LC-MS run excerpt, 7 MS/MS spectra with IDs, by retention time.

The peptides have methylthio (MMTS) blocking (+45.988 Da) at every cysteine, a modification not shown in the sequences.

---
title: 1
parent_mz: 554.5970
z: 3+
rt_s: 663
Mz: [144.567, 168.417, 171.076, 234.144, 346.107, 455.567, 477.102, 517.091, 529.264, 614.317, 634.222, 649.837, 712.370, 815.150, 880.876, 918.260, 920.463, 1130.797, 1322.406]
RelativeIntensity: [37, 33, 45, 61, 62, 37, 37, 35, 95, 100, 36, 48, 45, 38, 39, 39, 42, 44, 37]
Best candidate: ESM[Oxidation]AAVHAHVNQHSK
Confidence: good
Backbone bonds with an ion: 6 of 14
Fragment matches: y11 2+ = 614.32; y9 2+ = 529.26; b3-H2O = 346.11; y2 = 234.14; y12 2+ = 649.84; y6 = 712.37; y8 = 920.46

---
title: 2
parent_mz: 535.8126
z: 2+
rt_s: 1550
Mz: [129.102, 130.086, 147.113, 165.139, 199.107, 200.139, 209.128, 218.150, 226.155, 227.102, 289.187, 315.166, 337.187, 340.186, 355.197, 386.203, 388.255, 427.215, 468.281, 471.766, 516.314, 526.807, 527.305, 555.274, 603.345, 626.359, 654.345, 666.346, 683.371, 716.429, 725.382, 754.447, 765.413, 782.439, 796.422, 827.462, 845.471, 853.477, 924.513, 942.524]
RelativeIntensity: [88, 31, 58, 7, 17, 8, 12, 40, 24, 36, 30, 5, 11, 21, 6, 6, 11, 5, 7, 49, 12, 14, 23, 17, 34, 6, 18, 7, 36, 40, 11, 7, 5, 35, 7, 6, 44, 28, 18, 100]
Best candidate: KPELSGAVAAK
Confidence: firm
Backbone bonds with an ion: 9 of 10
Fragment matches: y10 = 942.52; y1-H2O = 129.10; y1 = 147.11; y10 2+ = 471.77; y9 = 845.47; y8 = 716.43; y2 = 218.15; b7 = 683.37; int PE = 227.10; b8 = 782.44; y7 = 603.35; y1-NH3 = 130.09; y3 = 289.19; b9 = 853.48; b2 = 226.16; parent-NH3 2+ = 527.31; int PEL = 340.19; b10 = 924.51; int PELSGA = 555.27; int PE-CO = 199.11; parent-H2O 2+ = 526.81; y6 = 516.31; b2-NH3 = 209.13; b3-H2O = 337.19; y4 = 388.26; y2-H2O = 200.14; a8 = 754.45; b7-NH3 = 666.35; b4 = 468.28; y9-H2O = 827.46; b3 = 355.20; int PELS = 427.22; int SGAV = 315.17; b8-NH3 = 765.41

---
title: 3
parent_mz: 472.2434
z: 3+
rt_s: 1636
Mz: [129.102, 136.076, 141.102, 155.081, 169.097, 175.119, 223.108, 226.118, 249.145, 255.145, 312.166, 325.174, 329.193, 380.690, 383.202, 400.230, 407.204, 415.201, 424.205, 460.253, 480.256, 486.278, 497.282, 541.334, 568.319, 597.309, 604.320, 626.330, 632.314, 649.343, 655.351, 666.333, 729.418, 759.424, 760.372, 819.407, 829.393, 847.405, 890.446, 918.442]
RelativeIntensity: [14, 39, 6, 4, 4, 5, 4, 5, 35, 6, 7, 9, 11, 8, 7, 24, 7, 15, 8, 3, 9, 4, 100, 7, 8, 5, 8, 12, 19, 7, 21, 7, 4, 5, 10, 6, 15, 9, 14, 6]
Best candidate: YSRPGAQSAPAGPR
Confidence: firm
Backbone bonds with an ion: 9 of 13
Fragment matches: y5 = 497.28; imm(Y) = 136.08; y5 2+ = 249.15; y4 = 400.23; y7 = 655.35; b6 = 632.31; b8-H2O 2+ = 415.20; b8-H2O = 829.39; a9 = 890.45; y13 2+ = 626.33; y3 = 329.19; b7 = 760.37; b8 = 847.41; y5-NH3 = 480.26; a6 = 604.32; b8 2+ = 424.21; b7 2+ = 380.69; y6 = 568.32; y3-NH3 = 312.17; b3 = 407.20; y4-NH3 = 383.20; a8 = 819.41; y2-NH3 = 255.15; b9 = 918.44; int AP-CO = 141.10; y1 = 175.12; int PGA = 226.12; int PG = 155.08; a2 = 223.11; int AP = 169.10

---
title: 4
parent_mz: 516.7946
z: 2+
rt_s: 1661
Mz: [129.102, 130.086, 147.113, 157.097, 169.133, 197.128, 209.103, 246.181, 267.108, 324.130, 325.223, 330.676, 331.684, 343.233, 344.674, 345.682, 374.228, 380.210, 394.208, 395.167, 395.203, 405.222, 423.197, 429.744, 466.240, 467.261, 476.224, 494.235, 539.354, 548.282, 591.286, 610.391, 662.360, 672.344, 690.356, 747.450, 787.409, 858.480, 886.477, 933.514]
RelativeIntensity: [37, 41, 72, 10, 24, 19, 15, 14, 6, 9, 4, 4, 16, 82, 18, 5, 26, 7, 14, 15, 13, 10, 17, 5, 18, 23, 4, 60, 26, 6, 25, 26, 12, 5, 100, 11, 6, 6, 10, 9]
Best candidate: VGEHAPVPVK
Confidence: firm
Backbone bonds with an ion: 9 of 9
Fragment matches: b7 = 690.36; y3 = 343.23; y1 = 147.11; b5 = 494.24; y1-NH3 = 130.09; a2 = 129.10; y7 2+ = 374.23; y6 = 610.39; y5 = 539.35; b6 = 591.29; int PV-CO = 169.13; y9 2+ = 467.26; int PV = 197.13; a5 = 466.24; b4 = 423.20; int GEHA = 395.17; int HA = 209.10; y2 = 246.18; b8 2+ = 394.21; a4 = 395.20; a7 = 662.36; y7 = 747.45; b2 = 157.10; int HAPV = 405.22; b9 = 886.48; int GEH = 324.13; y9 = 933.51; int EH = 267.11; b8 = 787.41; y8-H2O = 858.48; b7 2+ = 345.68; b7-H2O = 672.34; y8-H2O 2+ = 429.74; y3-H2O = 325.22; b5-H2O = 476.22

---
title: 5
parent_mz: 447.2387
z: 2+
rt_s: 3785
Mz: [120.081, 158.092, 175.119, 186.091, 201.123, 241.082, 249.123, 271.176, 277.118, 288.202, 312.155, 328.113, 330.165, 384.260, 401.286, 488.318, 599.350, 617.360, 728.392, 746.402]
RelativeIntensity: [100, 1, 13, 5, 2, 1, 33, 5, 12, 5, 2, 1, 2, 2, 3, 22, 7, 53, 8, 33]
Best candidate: FEESLLR
Confidence: firm
Backbone bonds with an ion: 6 of 6
Fragment matches: imm(F) = 120.08; y5 = 617.36; a2 = 249.12; y6 = 746.40; y4 = 488.32; y1 = 175.12; b2 = 277.12; y6-H2O = 728.39; y5-H2O = 599.35; y2-NH3 = 271.18; y2 = 288.20; y3 = 401.29; int ESL = 330.17; int ESL-H2O = 312.16; y3-NH3 = 384.26; int SL = 201.12; y1-NH3 = 158.09

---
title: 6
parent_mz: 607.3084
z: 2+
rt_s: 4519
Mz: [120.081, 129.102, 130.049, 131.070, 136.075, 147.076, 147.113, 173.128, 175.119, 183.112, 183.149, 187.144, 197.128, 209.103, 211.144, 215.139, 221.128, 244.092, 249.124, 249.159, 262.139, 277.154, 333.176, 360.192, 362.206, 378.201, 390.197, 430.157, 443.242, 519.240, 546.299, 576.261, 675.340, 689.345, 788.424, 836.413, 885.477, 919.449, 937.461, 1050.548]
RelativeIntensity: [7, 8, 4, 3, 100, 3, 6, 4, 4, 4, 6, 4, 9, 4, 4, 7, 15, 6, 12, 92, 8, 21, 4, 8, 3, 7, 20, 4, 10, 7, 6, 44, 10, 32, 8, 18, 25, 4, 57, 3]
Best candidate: YITFIGEGADK
Confidence: firm
Backbone bonds with an ion: 10 of 10
Fragment matches: imm(Y) = 136.08; a2 = 249.16; y9 = 937.46; y6 = 576.26; y7 = 689.35; b2 = 277.15; y4 = 390.20; y8 = 836.41; int TF-CO = 221.13; int TF = 249.12; int IT-H2O = 197.13; b3-H2O = 360.19; y1-H2O = 129.10; y2 = 262.14; int IT = 215.14; b3 = 378.20; imm(F) = 120.08; y5 = 519.24; y1 = 147.11; int GEG = 244.09; y9-H2O = 919.45; y3 = 333.18; int IT-CO = 187.14; y10 = 1050.55; int ITF = 362.21

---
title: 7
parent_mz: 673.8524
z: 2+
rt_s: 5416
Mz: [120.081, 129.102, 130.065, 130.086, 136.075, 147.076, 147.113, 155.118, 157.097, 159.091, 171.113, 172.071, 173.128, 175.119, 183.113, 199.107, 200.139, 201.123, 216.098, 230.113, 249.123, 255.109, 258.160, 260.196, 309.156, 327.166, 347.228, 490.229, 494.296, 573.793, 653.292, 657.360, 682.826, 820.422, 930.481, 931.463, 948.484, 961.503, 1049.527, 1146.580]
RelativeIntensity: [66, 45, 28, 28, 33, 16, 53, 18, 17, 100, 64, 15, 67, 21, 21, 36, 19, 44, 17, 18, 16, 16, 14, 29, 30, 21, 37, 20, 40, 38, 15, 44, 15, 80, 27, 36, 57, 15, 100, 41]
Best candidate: LSPTQYYFSLK
Confidence: firm
Backbone bonds with an ion: 9 of 10
Fragment matches: y8 = 1049.53; y6 = 820.42; a2 = 173.13; imm(F) = 120.08; int PT-CO = 171.11; y7 = 948.48; y1 = 147.11; y1-H2O = 129.10; b2 = 201.12; y5 = 657.36; y9 = 1146.58; y4 = 494.30; y9 2+ = 573.79; y3 = 347.23; int PT = 199.11; imm(Y) = 136.08; int PTQ-H2O = 309.16; y2 = 260.20; y1-NH3 = 130.09; int PTQ = 327.17; b2-H2O = 183.11; int PTQY = 490.23; int TQ = 230.11; int PTQYY = 653.29

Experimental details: Sample: Marchantia polymorpha. The peptides result from digestion with trypsin. Mass spectrometer: Orbitrap Exploris 480. Fragmentation method: HCD.